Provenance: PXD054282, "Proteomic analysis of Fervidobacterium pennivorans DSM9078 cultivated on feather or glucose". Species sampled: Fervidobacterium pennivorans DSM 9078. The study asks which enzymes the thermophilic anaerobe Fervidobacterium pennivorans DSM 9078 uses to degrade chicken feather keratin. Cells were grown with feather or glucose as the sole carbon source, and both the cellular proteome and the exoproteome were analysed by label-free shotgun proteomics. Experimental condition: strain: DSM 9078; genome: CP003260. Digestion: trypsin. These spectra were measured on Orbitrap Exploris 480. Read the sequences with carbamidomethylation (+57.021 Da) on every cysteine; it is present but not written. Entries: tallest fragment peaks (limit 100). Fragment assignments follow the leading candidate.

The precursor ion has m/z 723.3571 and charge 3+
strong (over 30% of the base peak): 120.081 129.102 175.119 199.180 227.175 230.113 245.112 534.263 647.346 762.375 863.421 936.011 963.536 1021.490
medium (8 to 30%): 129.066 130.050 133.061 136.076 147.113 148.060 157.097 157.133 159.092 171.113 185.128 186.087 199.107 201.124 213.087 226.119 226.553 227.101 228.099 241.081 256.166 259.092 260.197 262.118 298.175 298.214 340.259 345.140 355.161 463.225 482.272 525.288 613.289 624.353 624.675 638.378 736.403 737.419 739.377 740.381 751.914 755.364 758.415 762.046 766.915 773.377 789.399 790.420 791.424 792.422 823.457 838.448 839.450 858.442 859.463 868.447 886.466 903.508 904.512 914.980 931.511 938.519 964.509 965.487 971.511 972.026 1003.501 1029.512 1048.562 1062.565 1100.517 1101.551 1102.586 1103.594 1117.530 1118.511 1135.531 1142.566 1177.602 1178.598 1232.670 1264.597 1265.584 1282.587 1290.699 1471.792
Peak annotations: 175.119 is y1 +R | 463.225 is y4 +NSS | 534.263 is y5 +A | 647.346 is y6 +I | 762.375 is y7 +D | 863.421 is y8 +T | 1021.490 is y10 +GT | 1135.531 is y11 +N | 129.066 is b2 +GA | 186.087 is b3 +G | 773.377 is b10 | 886.466 is b11 +L | 1117.530 is y11-H2O | 1118.511 is y11-NH3 | 1264.597 is y12-H2O | 1265.584 is y12-NH3 | 613.289 is b8-H2O | 755.364 is b10-H2O | 868.447 is b11-H2O | 256.166 is int. IAA | 120.081 is immonium F
Top hit: GAGSSTGIAALFNGTTDIANSSR (confidence 0.99)
Backbone bonds with an ion: 12 of 22 | Source protein: Phosphate-binding protein (Ferpe_1794, H9UEA4) | Position in protein: 55-77 | Measured neutral mass: 2167.049 Da | Residues the ladder does not order: G1-A2, S4-A10, G14-T15, N20-S22